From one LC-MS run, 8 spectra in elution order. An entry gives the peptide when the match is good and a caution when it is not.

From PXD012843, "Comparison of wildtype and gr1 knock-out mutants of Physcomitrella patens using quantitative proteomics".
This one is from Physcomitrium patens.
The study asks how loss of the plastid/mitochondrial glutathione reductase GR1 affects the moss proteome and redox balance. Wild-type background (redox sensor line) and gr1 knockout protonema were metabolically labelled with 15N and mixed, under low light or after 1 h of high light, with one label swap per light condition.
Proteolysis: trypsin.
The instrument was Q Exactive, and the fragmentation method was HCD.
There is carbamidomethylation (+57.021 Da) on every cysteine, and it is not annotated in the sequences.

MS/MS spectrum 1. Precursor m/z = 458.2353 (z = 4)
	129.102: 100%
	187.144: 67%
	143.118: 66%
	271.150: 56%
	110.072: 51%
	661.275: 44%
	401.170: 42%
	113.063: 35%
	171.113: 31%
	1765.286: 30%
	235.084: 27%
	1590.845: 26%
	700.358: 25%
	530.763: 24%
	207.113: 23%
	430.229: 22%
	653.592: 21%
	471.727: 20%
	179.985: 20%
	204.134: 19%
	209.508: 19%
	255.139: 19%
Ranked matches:
* RNPSSNLTQDGTKPEGK via the M+1 peak	fairly confident, 90%
Peaks accounted for:
	129.102: 100% "y1-H2O"
	187.144: 67% "none"
	143.118: 66% "none"
	271.150: 56% "b2"
	110.072: 51% "none"
	661.275: 44% "none"
	401.170: 42% "none"
	113.063: 35% "none"
	171.113: 31% "none"
	1765.286: 30% "none"
	235.084: 27% "none"
	1590.845: 26% "none"
	700.358: 25% "b13++"
	530.763: 24% "y10++"
	207.113: 23% "none"
	430.229: 22% "y4"
	653.592: 21% "none"
	471.727: 20% "y9-NH3++"
	179.985: 20% "none"
	204.134: 19% "y2"
	209.508: 19% "none"
	255.139: 19% "none"

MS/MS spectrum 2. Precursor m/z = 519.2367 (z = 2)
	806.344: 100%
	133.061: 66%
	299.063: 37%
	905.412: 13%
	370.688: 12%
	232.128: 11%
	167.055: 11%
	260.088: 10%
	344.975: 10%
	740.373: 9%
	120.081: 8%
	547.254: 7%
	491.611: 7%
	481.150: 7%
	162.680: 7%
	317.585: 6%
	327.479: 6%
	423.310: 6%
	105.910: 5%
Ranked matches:
* RGEGFSGDVN	leaning, 70%
Peaks accounted for:
	806.344: 100% "b8"
	133.061: 66% "y1"
	299.063: 37% "none"
	905.412: 13% "b9"
	370.688: 12% "none"
	232.128: 11% "y2"
	167.055: 11% "none"
	260.088: 10% "SGD internal"
	344.975: 10% "none"
	740.373: 9% "none"
	120.081: 8% "immonium F"
	547.254: 7% "b5"
	491.611: 7% "none"
	481.150: 7% "none"
	162.680: 7% "none"
	317.585: 6% "none"
	327.479: 6% "none"
	423.310: 6% "none"
	105.910: 5% "none"

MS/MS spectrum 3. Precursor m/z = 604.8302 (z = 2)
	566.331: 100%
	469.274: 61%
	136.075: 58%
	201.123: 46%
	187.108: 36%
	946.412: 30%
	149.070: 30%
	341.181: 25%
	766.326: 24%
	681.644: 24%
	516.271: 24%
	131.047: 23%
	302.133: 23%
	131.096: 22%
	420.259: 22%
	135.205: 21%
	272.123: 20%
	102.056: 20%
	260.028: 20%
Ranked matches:
* VSDLDLPPPKQ	fairly confident, 90%
Peaks accounted for:
	566.331: 100% "y5"
	469.274: 61% "y4"
	136.075: 58% "none"
	201.123: 46% "none"
	187.108: 36% "b2"
	946.412: 30% "none"
	149.070: 30% "none"
	341.181: 25% "none"
	766.326: 24% "none"
	681.644: 24% "none"
	516.271: 24% "none"
	131.047: 23% "none"
	302.133: 23% "b3"
	131.096: 22% "none"
	420.259: 22% "PPPK internal"
	135.205: 21% "none"
	272.123: 20% "none"
	102.056: 20% "none"
	260.028: 20% "none"

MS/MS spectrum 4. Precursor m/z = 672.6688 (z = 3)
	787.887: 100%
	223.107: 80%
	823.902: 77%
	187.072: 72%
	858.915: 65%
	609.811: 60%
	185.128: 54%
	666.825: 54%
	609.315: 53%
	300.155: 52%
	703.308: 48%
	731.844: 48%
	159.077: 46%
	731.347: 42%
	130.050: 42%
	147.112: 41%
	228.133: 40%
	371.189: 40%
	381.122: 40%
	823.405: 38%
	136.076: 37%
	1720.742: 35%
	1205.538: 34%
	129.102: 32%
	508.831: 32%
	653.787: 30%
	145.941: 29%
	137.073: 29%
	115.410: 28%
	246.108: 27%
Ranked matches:
* GEIAAIEN(deam)GEASREDNVLK	fairly confident, 85%
* GEIAAIENGEASREDN(deam)VLK	doubtful, 5%
Positional isomers that this scan does not fully resolve.
Peaks accounted for under the best match:
	787.887: 100% "y14++"
	223.107: 80% "none"
	823.902: 77% "none"
	187.072: 72% "b2"
	858.915: 65% "y16++"
	609.811: 60% "y11++ iso1"
	185.128: 54% "IA internal"
	666.825: 54% "y12++"
	609.315: 53% "y11++"
	300.155: 52% "b3"
	703.308: 48% "none"
	731.844: 48% "y13++ iso1"
	159.077: 46% "a2"
	731.347: 42% "y13++"
	130.050: 42% "none"
	147.112: 41% "y1"
	228.133: 40% "none"
	371.189: 40% "b4"
	381.122: 40% "none"
	823.405: 38% "y15++"
	136.076: 37% "none"
	1720.742: 35% "none"
	1205.538: 34% "none"
	129.102: 32% "y1-H2O"
	508.831: 32% "none"
	653.787: 30% "none"
	145.941: 29% "none"
	137.073: 29% "none"
	115.410: 28% "none"
	246.108: 27% "none"

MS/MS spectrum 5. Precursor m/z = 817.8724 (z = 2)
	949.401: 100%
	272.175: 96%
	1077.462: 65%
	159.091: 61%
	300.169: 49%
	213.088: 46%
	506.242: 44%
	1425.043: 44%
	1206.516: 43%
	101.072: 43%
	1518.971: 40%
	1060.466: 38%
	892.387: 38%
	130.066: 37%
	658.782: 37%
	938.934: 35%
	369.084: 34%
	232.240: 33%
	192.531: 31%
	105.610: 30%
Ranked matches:
* WLQEQGGVDDAEMR via the M+1 peak	fairly confident, 90%
Peaks accounted for:
	949.401: 100% "y9"
	272.175: 96% "a2"
	1077.462: 65% "y10"
	159.091: 61% "immonium W"
	300.169: 49% "b2"
	213.088: 46% "none"
	506.242: 44% "y4"
	1425.043: 44% "none"
	1206.516: 43% "y11"
	101.072: 43% "immonium Q"
	1518.971: 40% "none"
	1060.466: 38% "none"
	892.387: 38% "y8"
	130.066: 37% "none"
	658.782: 37% "y12-H2O++"
	938.934: 35% "none"
	369.084: 34% "none"
	232.240: 33% "none"
	192.531: 31% "none"
	105.610: 30% "none"

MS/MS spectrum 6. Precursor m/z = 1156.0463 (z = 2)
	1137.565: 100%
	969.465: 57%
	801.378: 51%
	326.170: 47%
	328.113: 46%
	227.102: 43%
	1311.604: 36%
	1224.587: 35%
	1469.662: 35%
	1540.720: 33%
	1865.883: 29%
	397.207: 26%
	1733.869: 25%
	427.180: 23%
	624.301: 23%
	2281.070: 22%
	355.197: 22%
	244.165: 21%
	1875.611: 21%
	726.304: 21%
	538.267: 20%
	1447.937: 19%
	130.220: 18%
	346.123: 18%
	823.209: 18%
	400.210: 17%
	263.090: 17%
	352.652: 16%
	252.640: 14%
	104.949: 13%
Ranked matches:
* EESVPEVASASSPAPAPMAEEPK via the M+1 peak	fairly confident, 90%
Peaks accounted for:
	1137.565: 100% "y11"
	969.465: 57% "y9"
	801.378: 51% "y7"
	326.170: 47% "VPE internal"
	328.113: 46% "b3-H2O"
	227.102: 43% "PE internal"
	1311.604: 36% "none"
	1224.587: 35% "y12"
	1469.662: 35% "none"
	1540.720: 33% "y16"
	1865.883: 29% "y19"
	397.207: 26% "PEVA internal"
	1733.869: 25% "none"
	427.180: 23% "b4-H2O"
	624.301: 23% "none"
	2281.070: 22% "none"
	355.197: 22% "y3-H2O"
	244.165: 21% "y2"
	1875.611: 21% "none"
	726.304: 21% "none"
	538.267: 20% "none"
	1447.937: 19% "none"
	130.220: 18% "none"
	346.123: 18% "b3"
	823.209: 18% "none"
	400.210: 17% "none"
	263.090: 17% "none"
	352.652: 16% "none"
	252.640: 14% "none"
	104.949: 13% "none"

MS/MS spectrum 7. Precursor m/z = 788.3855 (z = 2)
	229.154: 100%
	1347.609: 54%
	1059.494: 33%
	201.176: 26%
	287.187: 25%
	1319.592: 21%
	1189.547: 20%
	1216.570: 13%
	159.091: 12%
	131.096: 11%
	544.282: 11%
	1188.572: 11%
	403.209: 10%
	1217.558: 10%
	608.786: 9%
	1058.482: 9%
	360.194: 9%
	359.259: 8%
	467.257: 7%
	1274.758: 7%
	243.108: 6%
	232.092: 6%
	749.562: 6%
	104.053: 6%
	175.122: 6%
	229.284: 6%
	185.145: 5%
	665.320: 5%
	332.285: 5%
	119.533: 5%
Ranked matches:
* SGSGVRPGFEGGQMPL	fairly confident, 90%
Peaks accounted for:
	229.154: 100% "y2"
	1347.609: 54% "b14"
	1059.494: 33% "none"
	201.176: 26% "none"
	287.187: 25% "none"
	1319.592: 21% "none"
	1189.547: 20% "none"
	1216.570: 13% "b13"
	159.091: 12% "none"
	131.096: 11% "none"
	544.282: 11% "b6"
	1188.572: 11% "y11"
	403.209: 10% "none"
	1217.558: 10% "none"
	608.786: 9% "b13++"
	1058.482: 9% "none"
	360.194: 9% "y3"
	359.259: 8% "none"
	467.257: 7% "none"
	1274.758: 7% "none"
	243.108: 6% "GGQ internal"
	232.092: 6% "b3"
	749.562: 6% "none"
	104.053: 6% "immonium M"
	175.122: 6% "none"
	229.284: 6% "none"
	185.145: 5% "none"
	665.320: 5% "none"
	332.285: 5% "none"
	119.533: 5% "none"

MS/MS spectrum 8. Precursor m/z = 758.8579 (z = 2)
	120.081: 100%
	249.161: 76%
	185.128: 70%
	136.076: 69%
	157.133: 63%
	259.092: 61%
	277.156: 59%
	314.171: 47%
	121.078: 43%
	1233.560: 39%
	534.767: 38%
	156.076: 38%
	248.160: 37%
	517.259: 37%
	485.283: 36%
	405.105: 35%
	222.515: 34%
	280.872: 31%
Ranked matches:
* LAEEFGSEWALQH	tentative, 60%
Peaks accounted for:
	120.081: 100% "immonium F"
	249.161: 76% "none"
	185.128: 70% "b2"
	136.076: 69% "none"
	157.133: 63% "a2"
	259.092: 61% "none"
	277.156: 59% "none"
	314.171: 47% "b3"
	121.078: 43% "none"
	1233.560: 39% "b11"
	534.767: 38% "none"
	156.076: 38% "y1"
	248.160: 37% "none"
	517.259: 37% "none"
	485.283: 36% "none"
	405.105: 35% "none"
	222.515: 34% "none"
	280.872: 31% "none"